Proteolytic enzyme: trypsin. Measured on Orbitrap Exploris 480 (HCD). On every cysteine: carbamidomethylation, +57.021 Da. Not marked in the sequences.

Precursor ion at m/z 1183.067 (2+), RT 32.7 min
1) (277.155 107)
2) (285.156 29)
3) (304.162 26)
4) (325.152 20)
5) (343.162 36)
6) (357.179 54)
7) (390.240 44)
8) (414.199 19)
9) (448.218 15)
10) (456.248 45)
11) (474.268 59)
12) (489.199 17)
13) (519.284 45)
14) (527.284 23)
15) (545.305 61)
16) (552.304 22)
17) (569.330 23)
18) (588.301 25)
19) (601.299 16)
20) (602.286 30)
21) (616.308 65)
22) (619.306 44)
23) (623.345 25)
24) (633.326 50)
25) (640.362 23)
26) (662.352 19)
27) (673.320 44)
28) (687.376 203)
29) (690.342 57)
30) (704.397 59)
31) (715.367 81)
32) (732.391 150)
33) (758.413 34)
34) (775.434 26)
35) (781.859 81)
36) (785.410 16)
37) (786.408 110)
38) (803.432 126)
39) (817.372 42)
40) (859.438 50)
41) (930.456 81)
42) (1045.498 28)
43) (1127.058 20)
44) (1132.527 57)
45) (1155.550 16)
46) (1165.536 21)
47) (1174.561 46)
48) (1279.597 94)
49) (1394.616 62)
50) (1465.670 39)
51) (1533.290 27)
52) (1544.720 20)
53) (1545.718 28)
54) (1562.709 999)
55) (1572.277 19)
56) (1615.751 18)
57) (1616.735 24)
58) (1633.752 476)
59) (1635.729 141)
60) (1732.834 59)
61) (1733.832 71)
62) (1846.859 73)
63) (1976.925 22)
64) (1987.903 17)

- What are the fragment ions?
  y2+ +ER	304.16
y4+ +GL	474.27
y5+ +A	545.31
y7+ +AA	687.38
y9+ +GD	859.44
y10+ +A	930.46
y11+ +D	1045.50
y12+ +S	1132.53
y13+ +F	1279.60
y14+ +D	1394.62
y15+ +A	1465.67
y16+ +P	1562.71
y16++	781.86
y17+ +A	1633.75
y17++	817.37
y18+ +V	1732.83
y19+ +N	1846.86
b2+ +YL	277.16
b3+ +L	390.24
b4+ +E	519.28
b5+ +N	633.33
b6+ +V	732.39
b7+ +A	803.43
y16-H2O+	1544.72
y17-H2O+	1615.75
y17-NH3+	1616.74
b5-NH3+	616.31
b6-NH3+	715.37
b7-H2O+	785.41
b7-NH3+	786.41
b15-H2O+	1545.72
a6+	704.40
a7+	775.43
precursor-NH3++	1174.56
int NVA	285.16
int ENV-H2O	325.15
int ENV	343.16
int LEN	357.18
int ENVA	414.20
int LENV	456.25
y18+ iso1	1733.83

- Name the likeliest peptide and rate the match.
  YLLENVAPADFSDAGDAAAGLER
Confidence in the match: 0.99

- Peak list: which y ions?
  y2, y4, y5, y7, y9, y10, y11, y12, y13, y14, y15, y16, y17, y18 and y19.

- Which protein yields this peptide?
  Uncharacterized protein (MXAN_0144, Q1DFZ6), residues 578 to 600.

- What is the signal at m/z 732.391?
  m/z: 732.391 | Ion: b6+ | Description: the first 6 residues (YLLENV), charge 1+

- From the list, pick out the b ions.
  b2, b3, b4, b5, b6 and b7.